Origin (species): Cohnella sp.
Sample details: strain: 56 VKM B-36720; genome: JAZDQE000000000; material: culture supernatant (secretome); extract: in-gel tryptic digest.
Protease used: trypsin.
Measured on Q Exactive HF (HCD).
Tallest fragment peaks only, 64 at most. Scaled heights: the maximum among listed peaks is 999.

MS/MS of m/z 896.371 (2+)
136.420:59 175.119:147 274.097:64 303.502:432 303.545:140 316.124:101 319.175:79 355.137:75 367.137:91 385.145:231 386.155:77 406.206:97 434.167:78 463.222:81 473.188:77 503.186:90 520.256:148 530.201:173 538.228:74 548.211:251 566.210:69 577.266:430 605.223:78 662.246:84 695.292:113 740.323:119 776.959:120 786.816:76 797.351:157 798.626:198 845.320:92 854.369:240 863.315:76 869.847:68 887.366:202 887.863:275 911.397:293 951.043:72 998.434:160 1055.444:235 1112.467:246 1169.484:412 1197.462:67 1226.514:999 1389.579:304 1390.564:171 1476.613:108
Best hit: GGSGGSYGGGGSGGGYGGGSGSR
Confidence: firm, 99%
Mods: none
Molecular formula: C69H102N26O31
Monoisotopic mass: 1790.7204 Da
Intensity explained: 74%
Cleavages seen: 17 of 22
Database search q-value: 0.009
Protein: Keratin, type I cytoskeletal 9 (KRT9, P35527)
Location: 491-513
Neutral mass: 1790.727 Da
Assignments: 1226.514 (y16) | 577.266 (y7) | 1169.484 (y15) | 1389.579 (y17) | 911.397 (y11) | 887.863 (precursor-17^2) | 548.211 (b7-18) | 1112.467 (y14) | 854.369 (y10) | 1055.444 (y13) | 385.145 (b6-18) | 887.366 (precursor-18^2) | 998.434 (y12) | 797.351 (y9) | 520.256 (y6) | 175.119 (y1) | 740.323 (y8) | 695.292 (y17^2) | 1476.613 (y18) | 316.124 (b5) | 406.206 (y4) | 662.246 (b9-18) | 463.222 (y5) | 319.175 (y3) | 605.223 (b8-18) | 863.315 (b12-18) | 786.816 (y20-18^2) | 538.228 (a7) | 566.210 (b7) | 1197.462 (b16-18)